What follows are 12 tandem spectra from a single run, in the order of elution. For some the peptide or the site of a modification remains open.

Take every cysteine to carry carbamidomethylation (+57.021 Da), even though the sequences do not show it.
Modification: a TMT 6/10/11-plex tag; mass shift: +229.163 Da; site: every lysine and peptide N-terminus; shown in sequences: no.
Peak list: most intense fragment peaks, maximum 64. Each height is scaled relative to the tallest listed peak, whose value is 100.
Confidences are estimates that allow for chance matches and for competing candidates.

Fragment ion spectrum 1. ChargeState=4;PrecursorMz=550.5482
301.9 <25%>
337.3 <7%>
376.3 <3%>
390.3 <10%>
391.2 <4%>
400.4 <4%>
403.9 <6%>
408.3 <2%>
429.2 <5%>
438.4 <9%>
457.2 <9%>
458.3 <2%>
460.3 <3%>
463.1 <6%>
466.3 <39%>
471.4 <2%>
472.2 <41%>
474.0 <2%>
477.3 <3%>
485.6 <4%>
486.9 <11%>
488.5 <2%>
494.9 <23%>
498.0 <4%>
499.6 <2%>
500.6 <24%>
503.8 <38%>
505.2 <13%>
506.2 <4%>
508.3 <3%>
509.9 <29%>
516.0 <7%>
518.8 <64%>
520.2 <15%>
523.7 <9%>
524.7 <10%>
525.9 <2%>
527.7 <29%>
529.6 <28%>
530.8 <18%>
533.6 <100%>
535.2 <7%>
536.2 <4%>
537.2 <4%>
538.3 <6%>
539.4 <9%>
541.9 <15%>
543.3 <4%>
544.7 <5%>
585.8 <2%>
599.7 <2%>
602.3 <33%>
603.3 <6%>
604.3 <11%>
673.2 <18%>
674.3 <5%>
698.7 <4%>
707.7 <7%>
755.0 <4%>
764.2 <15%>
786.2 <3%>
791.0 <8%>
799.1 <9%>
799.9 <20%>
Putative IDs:
1) KSNIHCNTIAPN[Deamidated]AGSR (0.90)
Monoisotopic mass: 2198.1632 Da; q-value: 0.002; Residues the ladder does not order: K1-T8, A13-R16
Fragment assignments: {"390.3": "y4", "505.2": "y5", "602.3": "y6", "301.9": "y6(2+)", "673.2": "y7", "472.2": "b8(3+)", "764.2": "b9(2+)", "799.9": "b10(2+)", "533.6": "b10(3+)", "604.3": "b12(3+)", "506.2": "y5+i", "603.3": "y6+i", "674.3": "y7+i"}

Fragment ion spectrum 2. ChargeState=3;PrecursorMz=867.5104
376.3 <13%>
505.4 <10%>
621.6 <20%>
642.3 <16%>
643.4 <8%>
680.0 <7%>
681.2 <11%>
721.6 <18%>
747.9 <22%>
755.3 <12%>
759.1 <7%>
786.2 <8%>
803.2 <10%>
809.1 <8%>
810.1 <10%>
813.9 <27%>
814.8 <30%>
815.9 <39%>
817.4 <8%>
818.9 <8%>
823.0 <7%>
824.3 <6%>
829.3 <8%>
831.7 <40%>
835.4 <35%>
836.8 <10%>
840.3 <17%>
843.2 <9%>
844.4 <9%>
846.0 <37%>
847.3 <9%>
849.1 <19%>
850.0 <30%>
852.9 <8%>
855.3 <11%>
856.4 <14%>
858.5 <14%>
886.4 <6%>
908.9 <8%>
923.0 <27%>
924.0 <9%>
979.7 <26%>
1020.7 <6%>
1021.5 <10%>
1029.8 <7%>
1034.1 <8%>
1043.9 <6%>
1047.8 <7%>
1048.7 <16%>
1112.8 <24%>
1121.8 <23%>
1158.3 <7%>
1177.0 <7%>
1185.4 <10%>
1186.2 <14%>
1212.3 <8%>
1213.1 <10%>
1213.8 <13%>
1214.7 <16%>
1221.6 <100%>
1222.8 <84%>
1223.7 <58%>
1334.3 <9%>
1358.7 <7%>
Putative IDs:
1) EAELKEAEKELHEK with an M+1 precursor (0.99)
Monoisotopic mass: 2598.5040 Da; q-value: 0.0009; Residues the ladder does not order: A2-E3, L4-K5, A7-E8
Fragment assignments: {"376.3": "y1", "505.4": "y2", "642.3": "y3", "755.3": "y4", "621.6": "y6(2+)", "721.6": "y8(2+)", "786.2": "y9(2+)", "1021.5": "y11(2+)", "681.2": "y11(3+)", "747.9": "y13(3+)", "1029.8": "b5", "1358.7": "b8", "680.0": "b8(2+)", "858.5": "b9(2+)", "923.0": "b10(2+)", "979.7": "b11(2+)", "643.4": "y3+i"}

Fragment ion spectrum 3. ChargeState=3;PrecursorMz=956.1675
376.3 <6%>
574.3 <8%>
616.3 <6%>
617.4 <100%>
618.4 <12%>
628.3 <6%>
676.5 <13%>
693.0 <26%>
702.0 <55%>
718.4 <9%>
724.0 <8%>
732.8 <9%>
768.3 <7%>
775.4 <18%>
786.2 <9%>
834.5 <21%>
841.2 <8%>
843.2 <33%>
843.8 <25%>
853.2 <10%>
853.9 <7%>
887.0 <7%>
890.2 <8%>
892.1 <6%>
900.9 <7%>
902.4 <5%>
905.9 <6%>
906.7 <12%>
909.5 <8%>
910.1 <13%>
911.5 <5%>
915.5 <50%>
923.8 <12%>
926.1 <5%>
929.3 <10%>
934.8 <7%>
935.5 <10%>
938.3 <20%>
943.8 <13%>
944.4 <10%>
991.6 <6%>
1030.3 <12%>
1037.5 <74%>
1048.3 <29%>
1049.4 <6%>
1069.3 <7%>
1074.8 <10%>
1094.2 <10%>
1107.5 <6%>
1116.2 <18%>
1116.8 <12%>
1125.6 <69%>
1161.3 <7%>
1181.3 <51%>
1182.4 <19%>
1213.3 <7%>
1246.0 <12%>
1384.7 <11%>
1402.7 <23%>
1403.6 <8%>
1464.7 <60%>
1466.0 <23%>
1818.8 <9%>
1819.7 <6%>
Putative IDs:
1) GETGPP[Oxidation]GPVGSP[Oxidation]GLP[Oxidation]GAIGTDGTP[Oxidation]GAK (0.60)
2) none of these (0.40)
Fragment assignments: {"376.3": "y1", "617.4": "y4", "718.4": "y5", "775.4": "y6", "890.2": "y7", "991.6": "y8", "1048.3": "y9", "1161.3": "y10", "1402.7": "y13", "702.0": "y13(2+)", "843.2": "y16(2+)", "887.0": "y17(2+)", "915.5": "y18(2+)", "574.3": "b4", "841.2": "b7", "1037.5": "b9", "676.5": "b13(2+)", "1464.7": "b14", "732.8": "b14(2+)", "853.2": "b17(2+)", "1818.8": "b18", "910.1": "b18(2+)", "1074.8": "b22(2+)", "1125.6": "b23(2+)", "1246.0": "b26(2+)", "1030.3": "y9-H2O", "1384.7": "y13-H2O", "693.0": "y13-H2O(2+)", "834.5": "y16-H2O(2+)", "724.0": "b14-H2O(2+)", "900.9": "b18-H2O(2+)", "1116.8": "b23-H2O(2+)", "938.3": "b8 or b19(2+)", "618.4": "y4+i", "1049.4": "y9+i", "1403.6": "y13+i", "1819.7": "b18+i"}

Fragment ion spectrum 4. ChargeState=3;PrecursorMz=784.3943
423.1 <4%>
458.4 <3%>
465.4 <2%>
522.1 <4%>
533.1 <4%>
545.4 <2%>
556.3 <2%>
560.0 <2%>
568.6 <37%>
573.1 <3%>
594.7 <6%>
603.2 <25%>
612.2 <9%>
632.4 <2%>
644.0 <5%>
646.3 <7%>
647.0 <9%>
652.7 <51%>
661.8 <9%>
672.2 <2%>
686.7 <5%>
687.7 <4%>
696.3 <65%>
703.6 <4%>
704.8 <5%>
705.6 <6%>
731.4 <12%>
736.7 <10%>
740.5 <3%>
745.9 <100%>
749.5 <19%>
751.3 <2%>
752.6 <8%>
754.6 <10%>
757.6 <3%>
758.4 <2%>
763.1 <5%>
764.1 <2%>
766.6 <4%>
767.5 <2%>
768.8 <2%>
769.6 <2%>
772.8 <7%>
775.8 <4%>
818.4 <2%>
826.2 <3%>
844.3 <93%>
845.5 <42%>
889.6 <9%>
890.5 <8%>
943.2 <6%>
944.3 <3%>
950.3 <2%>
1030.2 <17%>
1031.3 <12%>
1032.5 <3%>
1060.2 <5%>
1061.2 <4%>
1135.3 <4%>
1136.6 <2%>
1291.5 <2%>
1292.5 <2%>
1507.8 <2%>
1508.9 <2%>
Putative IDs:
1) ALRTDYN[Deamidated]ASVSVPDSSGPER (0.75)
2) ALR[Deamidated]TDYNASVSVPDSSGPER (0.10)
3) none of these (0.15)
Localization is not certain.
Fragment assignments under the best match: {"844.3": "y8", "943.2": "y9", "1030.2": "y10", "644.0": "y13(2+)", "1135.3": "b8", "568.6": "b8(2+)", "612.2": "b9(2+)", "661.8": "b10(2+)", "704.8": "b11(2+)", "1507.8": "b12", "754.6": "b12(2+)", "826.2": "y8-H2O", "652.7": "b10-H2O(2+) or b10-NH3(2+)", "696.3": "b11-NH3(2+) or b11-H2O(2+)", "745.9": "b12-NH3(2+) or b12-H2O(2+)", "845.5": "y8+i", "944.3": "y9+i", "1031.3": "y10+i", "1508.9": "b12+i"}

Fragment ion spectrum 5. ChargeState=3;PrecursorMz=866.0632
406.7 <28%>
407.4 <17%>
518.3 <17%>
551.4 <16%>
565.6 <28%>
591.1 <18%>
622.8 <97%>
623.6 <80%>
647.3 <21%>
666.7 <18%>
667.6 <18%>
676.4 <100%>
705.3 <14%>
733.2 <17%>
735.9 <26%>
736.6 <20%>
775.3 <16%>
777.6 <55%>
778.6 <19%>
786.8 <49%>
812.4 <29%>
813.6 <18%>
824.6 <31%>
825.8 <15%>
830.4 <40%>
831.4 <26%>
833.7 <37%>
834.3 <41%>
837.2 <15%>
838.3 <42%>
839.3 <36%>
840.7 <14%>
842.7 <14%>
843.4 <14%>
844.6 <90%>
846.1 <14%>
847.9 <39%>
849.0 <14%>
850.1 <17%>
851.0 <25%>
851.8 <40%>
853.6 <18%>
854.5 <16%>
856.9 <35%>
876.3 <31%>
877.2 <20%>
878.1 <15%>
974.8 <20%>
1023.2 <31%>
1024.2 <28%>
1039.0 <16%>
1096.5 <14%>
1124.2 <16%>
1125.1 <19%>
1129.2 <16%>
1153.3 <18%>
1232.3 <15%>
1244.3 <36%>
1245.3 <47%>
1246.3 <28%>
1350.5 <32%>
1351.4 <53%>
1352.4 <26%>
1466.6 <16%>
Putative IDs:
1) HLANM[Oxidation]MGEDPETFTQEDIDR with an M+2 precursor (0.90)
2) HLANMM[Oxidation]GEDPETFTQEDIDR with an M+2 precursor (0.10)
Localization is not certain.
Monoisotopic mass: 2593.1628 Da; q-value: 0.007; Residues the ladder does not order: H1-M5, M6-E8, P10-E11, D19-R20
Fragment assignments under the best match: {"518.3": "y4", "647.3": "y5", "775.3": "y6", "876.3": "y7", "1023.2": "y8", "1124.2": "y9", "1350.5": "y11", "733.2": "y12(2+)", "812.4": "b5", "406.7": "b5(2+)", "1129.2": "b8", "1244.3": "b9", "622.8": "b9(2+)", "735.9": "b11(2+)", "786.8": "b12(2+)", "974.8": "b15(2+)", "1039.0": "b16(2+)", "1096.5": "b17(2+)", "1153.3": "b18(2+)", "877.2": "y7+i"}

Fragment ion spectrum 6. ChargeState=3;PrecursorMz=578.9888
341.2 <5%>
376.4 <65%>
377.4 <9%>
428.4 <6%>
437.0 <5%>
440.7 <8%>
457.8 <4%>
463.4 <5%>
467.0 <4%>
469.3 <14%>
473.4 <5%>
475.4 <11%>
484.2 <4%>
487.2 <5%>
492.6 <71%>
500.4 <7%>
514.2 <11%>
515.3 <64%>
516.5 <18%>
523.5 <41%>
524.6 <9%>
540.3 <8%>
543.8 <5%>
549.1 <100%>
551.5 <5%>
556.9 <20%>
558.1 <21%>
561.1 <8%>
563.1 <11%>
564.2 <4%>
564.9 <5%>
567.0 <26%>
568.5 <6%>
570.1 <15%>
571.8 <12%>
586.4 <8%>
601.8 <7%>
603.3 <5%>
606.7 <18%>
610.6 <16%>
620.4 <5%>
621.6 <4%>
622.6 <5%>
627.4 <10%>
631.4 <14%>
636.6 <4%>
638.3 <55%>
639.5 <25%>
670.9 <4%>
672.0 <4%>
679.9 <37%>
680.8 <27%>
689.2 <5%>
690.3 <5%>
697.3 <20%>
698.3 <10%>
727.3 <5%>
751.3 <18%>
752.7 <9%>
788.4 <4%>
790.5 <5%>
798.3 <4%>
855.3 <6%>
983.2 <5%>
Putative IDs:
1) DAVPDQQLDFK with an M+1 precursor (0.99)
Monoisotopic mass: 1732.9401 Da; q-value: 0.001; Residues the ladder does not order: D1-V3, P4-D5
Fragment assignments: {"376.4": "y1", "523.5": "y2", "638.3": "y3", "751.3": "y4", "610.6": "y8(2+)", "515.3": "b3", "727.3": "b5", "428.4": "b6(2+)", "492.6": "b7(2+)", "549.1": "b8(2+)", "606.7": "b9(2+)", "679.9": "b10(2+)", "620.4": "y3-H2O", "377.4": "y1+i", "516.5": "b3+i", "524.6": "y2+i", "639.5": "y3+i"}

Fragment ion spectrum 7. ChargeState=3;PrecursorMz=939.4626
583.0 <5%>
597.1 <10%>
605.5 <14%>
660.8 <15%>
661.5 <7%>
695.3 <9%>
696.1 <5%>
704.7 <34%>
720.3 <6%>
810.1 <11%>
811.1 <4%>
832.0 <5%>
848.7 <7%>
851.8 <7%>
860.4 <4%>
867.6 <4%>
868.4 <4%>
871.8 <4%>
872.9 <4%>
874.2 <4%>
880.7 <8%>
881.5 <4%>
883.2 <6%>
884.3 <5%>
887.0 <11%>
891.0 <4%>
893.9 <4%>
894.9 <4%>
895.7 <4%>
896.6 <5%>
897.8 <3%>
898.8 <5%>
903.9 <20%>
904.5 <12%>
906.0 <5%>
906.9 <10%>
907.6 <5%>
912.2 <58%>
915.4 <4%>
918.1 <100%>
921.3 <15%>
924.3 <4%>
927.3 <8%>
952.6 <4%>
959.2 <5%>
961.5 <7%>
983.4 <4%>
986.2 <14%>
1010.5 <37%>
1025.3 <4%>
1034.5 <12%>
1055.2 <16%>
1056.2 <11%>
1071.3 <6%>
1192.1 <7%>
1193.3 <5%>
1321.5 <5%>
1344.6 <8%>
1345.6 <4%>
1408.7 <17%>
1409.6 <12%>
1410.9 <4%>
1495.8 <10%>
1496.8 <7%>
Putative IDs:
1) GSQFAYGDHQSPNTAITQM[Oxidation]TFLR with an M+1 precursor (0.98)
Monoisotopic mass: 2814.3598 Da; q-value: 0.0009; Residues the ladder does not order: G1-A5, Y6-D8, P12-N13, T17-R23
Fragment assignments: {"912.2": "y7", "1025.3": "y8", "1408.7": "y12", "1495.8": "y13", "720.3": "b5", "1055.2": "b8", "597.1": "b9(2+)", "660.8": "b10(2+)", "810.1": "b13(2+)", "860.4": "b14(2+)", "695.3": "b11-H2O(2+)", "887.0": "b15-H2O(2+)", "704.7": "y12(2+) or b11(2+)", "1056.2": "b8+i", "1409.6": "y12+i", "1496.8": "y13+i"}

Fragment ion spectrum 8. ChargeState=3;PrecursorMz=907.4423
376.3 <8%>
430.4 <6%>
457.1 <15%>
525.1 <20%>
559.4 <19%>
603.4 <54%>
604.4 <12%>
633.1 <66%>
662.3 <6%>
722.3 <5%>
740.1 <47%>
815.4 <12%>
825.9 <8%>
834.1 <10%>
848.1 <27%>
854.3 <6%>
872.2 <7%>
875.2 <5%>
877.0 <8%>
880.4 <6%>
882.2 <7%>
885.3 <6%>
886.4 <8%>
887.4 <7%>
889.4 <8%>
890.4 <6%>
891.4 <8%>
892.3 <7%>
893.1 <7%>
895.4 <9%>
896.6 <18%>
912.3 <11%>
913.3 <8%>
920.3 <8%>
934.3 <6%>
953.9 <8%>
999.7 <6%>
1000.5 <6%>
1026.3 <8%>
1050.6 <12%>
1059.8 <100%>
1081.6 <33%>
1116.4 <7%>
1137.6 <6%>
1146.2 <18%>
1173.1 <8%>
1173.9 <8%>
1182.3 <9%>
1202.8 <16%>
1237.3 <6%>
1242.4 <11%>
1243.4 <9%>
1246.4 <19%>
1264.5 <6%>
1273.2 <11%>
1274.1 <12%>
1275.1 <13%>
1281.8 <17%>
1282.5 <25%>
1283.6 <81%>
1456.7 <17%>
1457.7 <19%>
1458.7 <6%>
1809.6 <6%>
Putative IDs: unassigned

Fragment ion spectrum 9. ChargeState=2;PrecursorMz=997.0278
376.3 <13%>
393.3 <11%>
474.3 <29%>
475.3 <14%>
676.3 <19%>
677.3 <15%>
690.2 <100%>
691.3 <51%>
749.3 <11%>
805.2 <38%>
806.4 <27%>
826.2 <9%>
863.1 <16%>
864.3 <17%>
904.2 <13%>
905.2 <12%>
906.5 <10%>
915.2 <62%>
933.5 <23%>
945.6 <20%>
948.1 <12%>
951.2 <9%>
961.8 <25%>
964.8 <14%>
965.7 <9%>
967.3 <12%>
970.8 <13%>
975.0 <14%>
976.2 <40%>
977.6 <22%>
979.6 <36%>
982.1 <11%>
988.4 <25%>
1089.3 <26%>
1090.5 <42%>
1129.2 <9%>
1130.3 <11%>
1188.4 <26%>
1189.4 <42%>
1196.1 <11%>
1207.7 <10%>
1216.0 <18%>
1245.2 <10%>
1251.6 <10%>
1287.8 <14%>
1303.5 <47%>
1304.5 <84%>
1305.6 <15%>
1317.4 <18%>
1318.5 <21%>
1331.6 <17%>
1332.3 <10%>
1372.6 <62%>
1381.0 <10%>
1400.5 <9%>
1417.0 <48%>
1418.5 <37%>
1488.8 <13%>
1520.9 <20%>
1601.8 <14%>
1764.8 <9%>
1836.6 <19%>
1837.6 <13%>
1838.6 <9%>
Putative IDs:
1) YINENLIVN[Deamidated]TDELGR (0.98)
Monoisotopic mass: 1992.0367 Da; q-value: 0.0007; Residues the ladder does not order: I2-E4, T10-D11, E12-R15
Fragment assignments: {"474.3": "y4", "690.2": "y6", "805.2": "y7", "904.2": "y8", "1130.3": "y10", "393.3": "b1", "749.3": "b4", "863.1": "b5", "976.2": "b6", "1089.3": "b7", "1188.4": "b8", "1303.5": "b9", "691.3": "y6+i"}

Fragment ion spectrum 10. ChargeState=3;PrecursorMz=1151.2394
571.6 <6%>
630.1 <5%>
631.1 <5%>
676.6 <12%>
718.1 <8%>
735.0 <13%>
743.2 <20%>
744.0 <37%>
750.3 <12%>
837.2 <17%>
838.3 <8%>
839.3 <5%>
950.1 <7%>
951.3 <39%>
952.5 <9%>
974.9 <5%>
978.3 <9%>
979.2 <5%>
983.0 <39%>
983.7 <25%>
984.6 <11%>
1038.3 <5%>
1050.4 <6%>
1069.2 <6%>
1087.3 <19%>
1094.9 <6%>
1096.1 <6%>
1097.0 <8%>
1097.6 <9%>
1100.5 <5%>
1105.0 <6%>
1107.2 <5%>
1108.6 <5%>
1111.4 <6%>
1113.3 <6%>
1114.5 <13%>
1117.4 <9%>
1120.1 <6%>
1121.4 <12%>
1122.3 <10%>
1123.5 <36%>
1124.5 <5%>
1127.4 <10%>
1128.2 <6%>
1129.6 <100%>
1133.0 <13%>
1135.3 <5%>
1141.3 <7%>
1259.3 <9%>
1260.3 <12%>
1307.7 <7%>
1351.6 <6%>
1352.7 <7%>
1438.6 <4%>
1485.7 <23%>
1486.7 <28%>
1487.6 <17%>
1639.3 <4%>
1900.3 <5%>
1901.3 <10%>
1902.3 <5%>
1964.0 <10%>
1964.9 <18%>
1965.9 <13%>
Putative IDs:
1) YKVEYPIM[Oxidation]YSTDPEN[Deamidated]GHIFNCIQR with an M+2 precursor (0.55)
2) none of these (0.45)
Fragment assignments: {"837.2": "y6", "1087.3": "y8", "1259.3": "y10", "630.1": "y10(2+)", "1485.7": "y12", "743.2": "y12(2+)", "750.3": "b2", "978.3": "b4", "571.6": "b5(2+)", "1351.6": "b7", "676.6": "b7(2+)", "1964.9": "b12", "983.0": "b12(2+)", "1096.1": "b14(2+)", "1127.4": "y9-NH3", "1097.6": "y18-H2O(2+)", "1123.5": "b5-H2O", "838.3": "y6+i", "979.2": "b4+i", "1128.2": "y9-NH3+i", "1965.9": "b12+i"}

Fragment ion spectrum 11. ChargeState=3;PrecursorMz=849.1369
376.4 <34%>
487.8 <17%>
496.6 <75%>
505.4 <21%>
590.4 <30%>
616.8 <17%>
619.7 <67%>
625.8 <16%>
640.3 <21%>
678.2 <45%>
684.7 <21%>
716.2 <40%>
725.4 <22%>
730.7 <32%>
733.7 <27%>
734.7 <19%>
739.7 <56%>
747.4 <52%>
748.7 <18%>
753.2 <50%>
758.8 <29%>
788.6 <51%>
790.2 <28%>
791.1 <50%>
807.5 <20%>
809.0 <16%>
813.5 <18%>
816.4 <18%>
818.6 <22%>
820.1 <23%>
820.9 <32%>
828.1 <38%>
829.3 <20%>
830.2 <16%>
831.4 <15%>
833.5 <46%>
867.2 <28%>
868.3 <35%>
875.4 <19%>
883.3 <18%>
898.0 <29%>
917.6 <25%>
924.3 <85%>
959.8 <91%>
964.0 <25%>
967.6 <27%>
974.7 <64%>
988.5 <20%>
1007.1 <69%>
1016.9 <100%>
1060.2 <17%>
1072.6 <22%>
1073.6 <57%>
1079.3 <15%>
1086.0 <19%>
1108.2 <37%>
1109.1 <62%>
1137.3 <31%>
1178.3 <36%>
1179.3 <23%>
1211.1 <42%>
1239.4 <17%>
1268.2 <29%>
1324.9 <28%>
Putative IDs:
1) CKENGAFTVLVDN[Deamidated]YVK (0.35)
2) CKEN[Deamidated]GAFTVLVDNYVK (0.15)
3) none of these (0.50)
Localization is not certain.
Fragment assignments under the best match: {"376.4": "y1", "753.2": "y4", "868.3": "y5", "967.6": "y6", "590.4": "y8(2+)", "747.4": "b2", "733.7": "b9(2+)", "790.2": "b10(2+)", "1086.0": "b15(2+)"}

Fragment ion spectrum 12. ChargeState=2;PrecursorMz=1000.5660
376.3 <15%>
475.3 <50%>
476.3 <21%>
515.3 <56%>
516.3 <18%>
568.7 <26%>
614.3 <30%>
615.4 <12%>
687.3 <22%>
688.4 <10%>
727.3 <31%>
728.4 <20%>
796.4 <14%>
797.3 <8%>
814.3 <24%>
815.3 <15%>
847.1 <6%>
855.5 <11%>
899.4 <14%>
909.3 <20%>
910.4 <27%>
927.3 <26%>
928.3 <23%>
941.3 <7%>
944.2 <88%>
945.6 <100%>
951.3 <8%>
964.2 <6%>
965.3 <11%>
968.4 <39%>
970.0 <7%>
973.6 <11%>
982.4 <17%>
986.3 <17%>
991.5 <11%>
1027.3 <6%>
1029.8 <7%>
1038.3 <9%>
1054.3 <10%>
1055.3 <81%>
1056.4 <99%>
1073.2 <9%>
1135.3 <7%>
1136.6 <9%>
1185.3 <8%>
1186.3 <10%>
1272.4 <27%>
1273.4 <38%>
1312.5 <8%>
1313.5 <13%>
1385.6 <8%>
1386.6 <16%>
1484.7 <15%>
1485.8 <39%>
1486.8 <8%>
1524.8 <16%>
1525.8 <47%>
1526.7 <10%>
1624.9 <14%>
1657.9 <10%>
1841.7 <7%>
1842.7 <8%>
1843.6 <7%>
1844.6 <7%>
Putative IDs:
1) LGDVISIQ[Deamidated]PCPDVK (0.65)
2) none of these (0.35)
Fragment assignments: {"376.3": "y1", "475.3": "y2", "687.3": "y4", "944.2": "y6", "1073.2": "y7", "1186.3": "y8", "1273.4": "y9", "1386.6": "y10", "1485.8": "y11", "1657.9": "y13", "515.3": "b3", "614.3": "b4", "727.3": "b5", "814.3": "b6", "1056.4": "b8", "1313.5": "b10", "1525.8": "b12", "1624.9": "b13", "796.4": "b6-H2O", "1136.6": "b9-NH3", "899.4": "a7", "927.3": "b7 or y6-NH3", "991.5": "parent-H2O(2+)", "476.3": "y2+i", "516.3": "b3+i", "615.4": "b4+i", "688.4": "y4+i", "797.3": "b6-H2O+i", "815.3": "b6+i", "1486.8": "y11+i", "1526.7": "b12+i"}

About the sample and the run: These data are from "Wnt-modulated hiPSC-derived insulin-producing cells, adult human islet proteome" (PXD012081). Sampled organism(s): Homo sapiens. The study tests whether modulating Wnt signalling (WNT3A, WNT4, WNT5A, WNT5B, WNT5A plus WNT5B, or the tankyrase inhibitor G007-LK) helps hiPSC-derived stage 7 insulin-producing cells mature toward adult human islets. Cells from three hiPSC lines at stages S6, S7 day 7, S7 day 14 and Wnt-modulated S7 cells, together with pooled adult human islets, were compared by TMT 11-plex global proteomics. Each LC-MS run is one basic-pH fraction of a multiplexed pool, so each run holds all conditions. The sample: run type: fraction series; material: hiPSC-derived pancreatic endocrine cells and adult pancreatic islets (mixed in TMT pool); extract: basic pH reversed-phase peptide fraction. Proteins were proteolysed with trypsin. The instrument in this experiment was Orbitrap Fusion; ions were fragmented by CID. Fragment masses are of low resolution, good to about 0.5 m/z.